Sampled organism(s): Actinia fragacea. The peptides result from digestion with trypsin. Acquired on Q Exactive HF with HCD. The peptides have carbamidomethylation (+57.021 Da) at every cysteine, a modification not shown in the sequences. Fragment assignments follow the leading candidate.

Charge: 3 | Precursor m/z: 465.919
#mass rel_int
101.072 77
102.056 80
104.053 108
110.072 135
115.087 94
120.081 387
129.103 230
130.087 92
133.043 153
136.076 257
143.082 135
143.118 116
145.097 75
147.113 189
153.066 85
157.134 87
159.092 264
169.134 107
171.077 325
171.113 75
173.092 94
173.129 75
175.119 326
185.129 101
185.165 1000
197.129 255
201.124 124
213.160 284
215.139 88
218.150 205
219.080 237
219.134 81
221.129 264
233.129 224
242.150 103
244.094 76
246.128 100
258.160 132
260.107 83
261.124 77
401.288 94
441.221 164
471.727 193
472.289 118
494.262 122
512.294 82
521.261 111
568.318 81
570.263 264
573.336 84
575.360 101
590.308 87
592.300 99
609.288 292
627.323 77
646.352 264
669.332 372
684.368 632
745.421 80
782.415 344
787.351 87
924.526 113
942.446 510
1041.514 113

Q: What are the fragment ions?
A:
mz,ion
175.119,y1
441.221,y3
570.263,y4
669.332,y5
782.415,y6
942.446,y7
471.727,y7²⁺
1041.514,y8
521.261,y8²⁺
592.300,y10²⁺
213.160,b2
185.165,a2
242.150,internal AAV
102.056,imm E
110.072,imm H
133.043,imm C(cam)

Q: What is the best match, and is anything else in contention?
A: VIAAVCLVEHER
P(correct): 99%
Close rivals: none in contention

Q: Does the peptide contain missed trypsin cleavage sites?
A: The peptide contains none.

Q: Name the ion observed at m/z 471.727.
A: The signal at m/z 471.727 is annotated y7²⁺: the last 7 residues (CLVEHER), charge 2+.